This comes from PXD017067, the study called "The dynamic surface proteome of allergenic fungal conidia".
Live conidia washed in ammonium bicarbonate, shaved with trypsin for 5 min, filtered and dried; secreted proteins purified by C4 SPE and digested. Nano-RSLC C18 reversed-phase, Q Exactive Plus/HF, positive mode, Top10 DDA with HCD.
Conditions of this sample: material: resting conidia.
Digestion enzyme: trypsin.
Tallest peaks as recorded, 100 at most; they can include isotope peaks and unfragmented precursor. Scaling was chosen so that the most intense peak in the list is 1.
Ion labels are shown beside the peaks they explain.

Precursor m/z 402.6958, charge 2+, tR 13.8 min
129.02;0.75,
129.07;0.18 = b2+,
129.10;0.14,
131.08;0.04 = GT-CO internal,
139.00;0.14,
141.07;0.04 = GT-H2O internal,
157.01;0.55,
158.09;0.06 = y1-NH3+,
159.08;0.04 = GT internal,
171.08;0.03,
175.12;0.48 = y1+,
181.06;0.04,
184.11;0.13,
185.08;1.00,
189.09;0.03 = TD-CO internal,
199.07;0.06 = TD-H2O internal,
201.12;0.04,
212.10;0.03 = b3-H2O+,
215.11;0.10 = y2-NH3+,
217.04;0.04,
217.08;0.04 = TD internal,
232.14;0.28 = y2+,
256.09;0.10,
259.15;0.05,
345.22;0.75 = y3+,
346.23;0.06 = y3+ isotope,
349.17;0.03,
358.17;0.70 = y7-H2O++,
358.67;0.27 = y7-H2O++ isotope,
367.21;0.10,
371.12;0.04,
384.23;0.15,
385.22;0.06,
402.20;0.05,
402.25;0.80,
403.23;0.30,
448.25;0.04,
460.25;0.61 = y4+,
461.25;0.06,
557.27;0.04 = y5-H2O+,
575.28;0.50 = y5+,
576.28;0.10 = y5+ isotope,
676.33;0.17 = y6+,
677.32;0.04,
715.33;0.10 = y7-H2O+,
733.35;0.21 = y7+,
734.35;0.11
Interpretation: AGTDDLGR, firm
PTMs: none; Explained intensity: 51%; Backbone bonds with an ion: 7 of 7; Observed mass: 803.377 Da; Order not fixed by the main ion series: none